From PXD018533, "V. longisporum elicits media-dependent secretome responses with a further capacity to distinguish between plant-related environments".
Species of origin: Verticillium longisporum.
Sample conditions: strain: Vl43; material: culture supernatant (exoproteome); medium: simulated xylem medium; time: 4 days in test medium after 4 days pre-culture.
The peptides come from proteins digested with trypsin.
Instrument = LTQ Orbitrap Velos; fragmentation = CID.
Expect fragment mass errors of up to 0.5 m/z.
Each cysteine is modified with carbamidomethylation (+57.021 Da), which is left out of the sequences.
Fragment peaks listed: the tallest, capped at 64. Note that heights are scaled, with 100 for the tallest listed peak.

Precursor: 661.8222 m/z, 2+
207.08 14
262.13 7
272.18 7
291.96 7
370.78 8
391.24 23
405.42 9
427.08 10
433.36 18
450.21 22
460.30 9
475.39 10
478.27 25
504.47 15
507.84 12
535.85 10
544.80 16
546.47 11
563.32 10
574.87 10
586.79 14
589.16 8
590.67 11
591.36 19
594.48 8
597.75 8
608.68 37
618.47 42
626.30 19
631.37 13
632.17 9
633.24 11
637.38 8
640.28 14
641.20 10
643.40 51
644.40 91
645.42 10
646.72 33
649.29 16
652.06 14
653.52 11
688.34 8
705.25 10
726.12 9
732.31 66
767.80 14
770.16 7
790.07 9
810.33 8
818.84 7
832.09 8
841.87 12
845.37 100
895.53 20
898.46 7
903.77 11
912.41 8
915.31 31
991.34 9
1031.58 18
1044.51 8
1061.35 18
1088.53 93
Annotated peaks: 207.08 is a2 | 262.13 is y2 | 291.96 is b3 | 391.24 is y3 | 450.21 is a4 | 460.30 is b4-H2O | 478.27 is b4 | 504.47 is y4 | 544.80 is y9 2+ | 591.36 is b5 | 618.47 is y5 | 688.34 is b6-NH3 | 705.25 is b6 | 732.31 is y6 | 845.37 is y7 | 1031.58 is y8 | 1044.51 is b9-NH3 | 1088.53 is y9
ID: AYGWLNNIEDK, very strong
PTMs: none
Formula: C60H87N15O19
Precursor error: -0.3 ppm
Share of listed intensity explained: 42%
Cleavages seen: 8 of 10
Measured neutral mass: 1321.630 Da
Order not shown by the fragments: A1-Y2, D10-K11